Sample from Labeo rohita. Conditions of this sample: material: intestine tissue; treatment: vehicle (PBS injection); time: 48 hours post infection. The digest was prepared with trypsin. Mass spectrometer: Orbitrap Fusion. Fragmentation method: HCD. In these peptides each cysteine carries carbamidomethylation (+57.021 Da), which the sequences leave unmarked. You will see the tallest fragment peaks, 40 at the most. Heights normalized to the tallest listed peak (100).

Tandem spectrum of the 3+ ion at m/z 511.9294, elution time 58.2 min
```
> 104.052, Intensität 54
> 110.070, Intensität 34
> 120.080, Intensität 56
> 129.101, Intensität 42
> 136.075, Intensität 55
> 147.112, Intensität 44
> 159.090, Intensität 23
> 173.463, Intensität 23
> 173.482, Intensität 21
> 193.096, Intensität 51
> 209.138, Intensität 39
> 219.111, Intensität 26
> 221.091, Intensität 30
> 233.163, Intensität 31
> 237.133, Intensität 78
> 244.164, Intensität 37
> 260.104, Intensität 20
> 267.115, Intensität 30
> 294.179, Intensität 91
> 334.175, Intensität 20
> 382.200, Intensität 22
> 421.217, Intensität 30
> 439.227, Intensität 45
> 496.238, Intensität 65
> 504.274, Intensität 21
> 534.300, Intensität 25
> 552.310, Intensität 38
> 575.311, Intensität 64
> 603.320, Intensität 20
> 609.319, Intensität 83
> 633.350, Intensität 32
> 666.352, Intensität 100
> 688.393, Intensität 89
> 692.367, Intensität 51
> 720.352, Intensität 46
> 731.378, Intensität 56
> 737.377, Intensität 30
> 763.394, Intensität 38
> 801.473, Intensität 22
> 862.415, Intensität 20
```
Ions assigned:
b6 666.352
y2 294.179
y5 609.319
b2 237.133
y4 496.238
F immonium 120.080
M immonium 104.052
y6-NH3 720.352
b4 439.227
y1 147.112
y1-H2O 129.101
a2 209.138
b5 552.310
H immonium 110.070
b4-H2O 421.217
y6 737.377
b5-H2O 534.300
int. MQ 260.104
Putative peptide: HVTTLNMQLSDFK (0.99)
Elemental formula: C67H108N18O21S
Calculated monoisotopic mass: 1532.7657 Da
Error: +0.4 ppm
Matched intensity: 54%
Bonds covered: 9 of 12
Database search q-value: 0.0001
Protein: Myosin-11-like isoform X1 (ROHU_015601, A0A498NNZ3)
Residues: 1241-1253
Precursor neutral mass: 1532.766 Da
Order taken from the database: H1-V2, S10-D11